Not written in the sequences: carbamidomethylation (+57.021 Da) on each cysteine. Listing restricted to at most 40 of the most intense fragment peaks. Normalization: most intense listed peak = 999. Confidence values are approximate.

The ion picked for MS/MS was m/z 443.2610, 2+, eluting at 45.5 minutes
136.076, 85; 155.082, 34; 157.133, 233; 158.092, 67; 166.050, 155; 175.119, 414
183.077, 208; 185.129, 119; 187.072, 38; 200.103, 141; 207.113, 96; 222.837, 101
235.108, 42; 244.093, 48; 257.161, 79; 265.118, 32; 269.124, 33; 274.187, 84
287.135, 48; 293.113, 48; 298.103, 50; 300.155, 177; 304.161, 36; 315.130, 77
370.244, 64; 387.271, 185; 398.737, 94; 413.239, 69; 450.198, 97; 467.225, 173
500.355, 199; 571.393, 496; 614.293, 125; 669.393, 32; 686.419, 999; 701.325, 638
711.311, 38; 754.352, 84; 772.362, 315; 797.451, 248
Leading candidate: AQDALLVR
P(correct): 99%
Modifications: none; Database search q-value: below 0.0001; Source protein: Fructose-bisphosphate aldolase (KK1_042361, A0A151R1P9); Protein positions: 318-325; Observed mass: 884.507 Da; Residues the ladder does not order: A1-Q2
Peak annotations: y1 175.119, y2 274.187, y3 387.271, y4 500.355, y5 571.393, y6 686.419, b2 200.103, b3 315.130, y1-NH3 158.092, y2-NH3 257.161, y3-NH3 370.244, y6-NH3 669.393, y7-NH3 797.451, y7-H2O 2+ 398.737, b2-NH3 183.077, b3-NH3 298.103, a3 287.135, int AL-CO 157.133, int AL 185.129, int DA 187.072, int QD 244.093, int DAL 300.155, int DALL 413.239

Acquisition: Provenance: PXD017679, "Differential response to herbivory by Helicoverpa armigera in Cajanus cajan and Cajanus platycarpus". Organism: Cajanus cajan. Protease: trypsin. MS instrument: Q Exactive HF.